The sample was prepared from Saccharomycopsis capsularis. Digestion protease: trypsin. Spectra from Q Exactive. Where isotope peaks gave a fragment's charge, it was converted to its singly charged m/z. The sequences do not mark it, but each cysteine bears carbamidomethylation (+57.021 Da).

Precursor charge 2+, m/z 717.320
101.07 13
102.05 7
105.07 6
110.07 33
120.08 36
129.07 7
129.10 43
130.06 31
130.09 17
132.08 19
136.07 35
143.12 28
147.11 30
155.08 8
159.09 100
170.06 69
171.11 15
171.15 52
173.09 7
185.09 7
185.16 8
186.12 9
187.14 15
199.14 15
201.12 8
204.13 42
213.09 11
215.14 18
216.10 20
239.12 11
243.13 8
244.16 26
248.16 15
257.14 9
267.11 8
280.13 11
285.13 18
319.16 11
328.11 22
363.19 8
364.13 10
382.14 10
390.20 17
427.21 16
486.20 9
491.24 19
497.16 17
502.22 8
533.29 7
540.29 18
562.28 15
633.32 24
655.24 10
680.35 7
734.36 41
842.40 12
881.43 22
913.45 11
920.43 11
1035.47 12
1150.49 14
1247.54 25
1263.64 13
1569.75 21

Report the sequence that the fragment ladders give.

Precursor (2+) at m/z 717.320: neutral mass 1432.625 Da.

y ladder, read from the C-terminal end, beginning with water plus a proton (19.018):
y1 147.11: +128.09 = K
y2 204.13: +57.02 = G
y3 319.16: +115.03 = D
y4 390.20: +71.04 = A
y5 491.24: +101.04 = T
y6 562.28: +71.04 = A
y7 633.32: +71.04 = A
y8 734.36: +101.04 = T
y9 920.43: +186.07 = W
y10 1035.47: +115.04 = D
y11 1150.49: +115.02 = D
y12 1247.54: +97.05 = P
Remainder from the last y ion to MH+: 186.09 = W

Matched to WPDDWTAATADGK, 1432.626 Da calc.

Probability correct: 99%
Fragment ions: imm W 159.09 | y1-18 129.10 | y2 204.13 | y8 734.36 | y1 147.11 | y12 1247.54 | y7 633.32 | int(PDD) 328.11 | y5 491.24 | y1-17 130.09 | y4 390.20 | y6 562.28 | y11 1150.49 | y10 1035.47 | y3 319.16 | y9 920.43 | y2-18 186.12